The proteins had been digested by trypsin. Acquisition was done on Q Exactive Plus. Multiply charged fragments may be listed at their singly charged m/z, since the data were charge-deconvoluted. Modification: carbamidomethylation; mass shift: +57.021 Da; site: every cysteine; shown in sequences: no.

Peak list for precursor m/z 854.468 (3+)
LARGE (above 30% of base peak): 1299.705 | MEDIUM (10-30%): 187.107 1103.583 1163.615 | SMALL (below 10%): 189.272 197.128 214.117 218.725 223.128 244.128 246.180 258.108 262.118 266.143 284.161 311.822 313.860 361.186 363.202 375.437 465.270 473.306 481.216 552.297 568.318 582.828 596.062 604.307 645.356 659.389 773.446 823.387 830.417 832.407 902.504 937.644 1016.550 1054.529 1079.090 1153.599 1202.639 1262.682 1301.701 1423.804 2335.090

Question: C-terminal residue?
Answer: Lysine (K).

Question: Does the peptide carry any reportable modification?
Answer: No, none.

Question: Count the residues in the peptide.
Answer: The peptide is 24 residues long.

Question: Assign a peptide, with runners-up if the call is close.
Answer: SVGFNVAKVNFVPVSGWKGDNLVK
Match confidence: firm
Also possible: -

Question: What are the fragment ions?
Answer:
b2 187.107
internal-VP 197.128
internal-NV 214.117
b3 244.128
y2 246.180
internal-FN 262.118
internal-PVS 284.161
internal-FNV 361.186
y4 473.306
y10++ 552.297
b6 604.307
y6 645.356
y7 773.446
b9 902.504
b10 1016.550
y10 1103.583
b11 1163.615
y11 1202.639
b12 1262.682
y12 1299.705